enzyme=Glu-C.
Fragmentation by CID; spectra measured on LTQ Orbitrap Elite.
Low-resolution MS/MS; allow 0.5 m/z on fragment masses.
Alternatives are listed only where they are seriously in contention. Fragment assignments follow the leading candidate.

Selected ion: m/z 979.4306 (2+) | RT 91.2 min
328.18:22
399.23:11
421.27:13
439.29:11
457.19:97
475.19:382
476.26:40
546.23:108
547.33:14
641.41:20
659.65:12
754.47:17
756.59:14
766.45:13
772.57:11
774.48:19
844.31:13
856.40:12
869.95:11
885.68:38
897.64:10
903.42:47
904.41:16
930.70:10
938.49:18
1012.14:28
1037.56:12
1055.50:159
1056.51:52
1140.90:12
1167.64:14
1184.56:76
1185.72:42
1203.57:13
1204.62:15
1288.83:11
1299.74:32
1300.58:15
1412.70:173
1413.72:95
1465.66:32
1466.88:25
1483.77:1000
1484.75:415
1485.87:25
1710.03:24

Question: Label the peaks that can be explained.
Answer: 457.19 (y4-H2O), 475.19 (y4), 476.26 (y4 M+1), 546.23 (y5), 547.33 (y5 M+1), 774.48 (y7), 903.42 (y8), 904.41 (y8 M+1), 1055.50 (b9), 1056.51 (b9 M+1), 1184.56 (b10), 1185.72 (b10 M+1), 1412.70 (b12), 1413.72 (b12 M+1), 1465.66 (b13-H2O), 1483.77 (b13), 1484.75 (b13 M+1), 1710.03 (b15)

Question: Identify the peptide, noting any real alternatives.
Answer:
#1 KYFSDEDAVEDLAPETE (0.99)

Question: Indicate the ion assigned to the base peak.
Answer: m/z 1483.77 is due to b13, that is, the first 13 residues (KYFSDEDAVEDLA), charge 1+.